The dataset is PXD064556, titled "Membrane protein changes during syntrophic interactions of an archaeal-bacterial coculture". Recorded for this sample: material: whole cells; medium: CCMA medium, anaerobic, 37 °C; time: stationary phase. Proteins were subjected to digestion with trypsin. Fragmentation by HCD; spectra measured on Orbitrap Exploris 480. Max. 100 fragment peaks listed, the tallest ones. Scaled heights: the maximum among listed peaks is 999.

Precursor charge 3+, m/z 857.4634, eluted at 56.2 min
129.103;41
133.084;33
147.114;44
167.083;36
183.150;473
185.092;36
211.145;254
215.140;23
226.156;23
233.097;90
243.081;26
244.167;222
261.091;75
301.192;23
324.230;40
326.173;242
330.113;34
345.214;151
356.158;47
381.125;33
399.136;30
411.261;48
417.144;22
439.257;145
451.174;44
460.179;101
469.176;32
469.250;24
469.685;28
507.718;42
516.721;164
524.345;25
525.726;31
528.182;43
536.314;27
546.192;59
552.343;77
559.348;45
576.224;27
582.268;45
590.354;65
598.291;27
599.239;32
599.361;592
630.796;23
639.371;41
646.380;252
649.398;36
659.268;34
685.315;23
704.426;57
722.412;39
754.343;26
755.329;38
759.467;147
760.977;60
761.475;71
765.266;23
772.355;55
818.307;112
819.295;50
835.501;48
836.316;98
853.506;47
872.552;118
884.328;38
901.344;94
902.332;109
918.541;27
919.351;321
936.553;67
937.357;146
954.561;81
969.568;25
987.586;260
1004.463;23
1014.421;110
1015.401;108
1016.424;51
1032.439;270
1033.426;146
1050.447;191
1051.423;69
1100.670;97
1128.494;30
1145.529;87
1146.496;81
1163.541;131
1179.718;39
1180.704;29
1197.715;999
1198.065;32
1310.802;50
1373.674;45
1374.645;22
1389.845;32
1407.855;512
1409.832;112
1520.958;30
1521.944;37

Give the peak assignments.
| m/z | ion |
|---|---|
| 1197.715 | y11 |
| 599.361 | y11(2+) |
| 1407.855 | y13 |
| 183.150 | LP-CO internal |
| 919.351 | b9-H2O |
| 1032.439 | b10-H2O |
| 987.586 | y9 |
| 211.145 | LP internal |
| 646.380 | y6 |
| 326.173 | PLD internal |
| 244.167 | y2 |
| 1050.447 | b10 |
| 345.214 | y3 |
| 759.467 | y7 |
| 937.357 | b9 |
| 1033.426 | b10-NH3 |
| 439.257 | IPLD internal |
| 1163.541 | b11 |
| 872.552 | y8 |
| 818.307 | b8-H2O |
| 836.316 | b8 |
| 1100.670 | y10 |
| 233.097 | a2 |
| 1145.529 | b11-H2O |
| 1146.496 | b11-NH3 |
| 552.343 | PLDLL internal |
| 261.091 | b2 |
| 761.475 | y14(2+) iso1 |
| 590.354 | y11-H2O(2+) |
| 760.977 | y14(2+) |
| 546.192 | b5-H2O |
| 704.426 | y13(2+) |
| 1310.802 | y12 |
| 819.295 | b8-NH3 |
| 1373.674 | b13 |
| 559.348 | y5 |
| 147.114 | y1 |
| 639.371 | PLDLLS internal |
| 129.103 | y1-H2O |
| 324.230 | ILP internal |
| 1179.718 | y11-H2O |
| 649.398 | PIPLDL internal |
| 330.113 | b3-H2O |
| 1389.845 | y13-H2O |
| 1520.958 | y14 |
| 1180.704 | y11-NH3 |
| 536.314 | PIPLD internal |
| 243.081 | b2-H2O |
| 969.568 | y9-H2O |
| 215.140 | TI internal |
| 765.266 | b7 |
| 226.156 | y2-H2O |
| 417.144 | b4-H2O |

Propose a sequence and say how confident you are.
EMSSESNATILPIPLDLLSTLTPK, near certain, 99%